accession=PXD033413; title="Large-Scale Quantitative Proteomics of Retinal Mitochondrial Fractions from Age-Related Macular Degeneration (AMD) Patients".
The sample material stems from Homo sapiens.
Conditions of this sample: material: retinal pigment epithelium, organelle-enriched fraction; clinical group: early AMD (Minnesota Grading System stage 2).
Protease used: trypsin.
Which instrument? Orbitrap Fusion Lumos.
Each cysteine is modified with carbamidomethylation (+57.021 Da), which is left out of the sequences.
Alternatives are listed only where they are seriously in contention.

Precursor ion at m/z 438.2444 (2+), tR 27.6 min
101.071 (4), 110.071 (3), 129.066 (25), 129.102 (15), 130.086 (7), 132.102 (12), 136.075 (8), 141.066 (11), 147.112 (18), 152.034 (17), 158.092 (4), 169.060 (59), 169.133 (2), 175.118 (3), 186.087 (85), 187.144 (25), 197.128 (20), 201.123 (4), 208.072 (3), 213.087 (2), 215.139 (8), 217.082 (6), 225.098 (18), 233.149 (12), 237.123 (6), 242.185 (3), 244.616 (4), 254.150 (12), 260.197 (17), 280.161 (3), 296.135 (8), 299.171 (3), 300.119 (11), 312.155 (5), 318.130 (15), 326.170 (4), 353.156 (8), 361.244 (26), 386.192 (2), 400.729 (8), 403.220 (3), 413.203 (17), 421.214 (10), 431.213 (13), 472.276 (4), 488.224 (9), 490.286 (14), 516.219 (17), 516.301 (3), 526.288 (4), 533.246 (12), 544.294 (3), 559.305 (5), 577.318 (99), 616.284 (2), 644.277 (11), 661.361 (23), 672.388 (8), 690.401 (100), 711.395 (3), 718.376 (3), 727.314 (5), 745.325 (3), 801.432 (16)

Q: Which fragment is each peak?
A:
y1 +K 147.112
y2 +L 260.197
y3 +T 361.244
y4 +E 490.286
y5 +S 577.318
y6 +I 690.401
b2 +GQ 186.087
b3 +I 299.171
y1-H2O 129.102
y1-NH3 130.086
y2-H2O 242.185
y4-H2O 472.276
y5-H2O 559.305
y5-H2O++ 280.161
y6-H2O 672.388
y7-NH3 801.432
y7-H2O++ 400.729
b2-NH3 169.060
a2 158.092
int. TL-CO 187.144
int. TL-H2O 197.128
int. IS 201.123
int. TL 215.139
int. SE 217.082
int. SET-H2O 300.119
int. SET 318.130
int. ISET 431.213
imm(Q) 101.071

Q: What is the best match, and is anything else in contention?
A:
#1 GQISETLK: 0.99
Probable second peptide in the scan: SHAGYQTI/2 at m/z 438.71, with y1 132.102, b2 225.098, y2 233.149, b3 296.135, b4 353.156, b5 516.219, b6 644.277, b7 745.325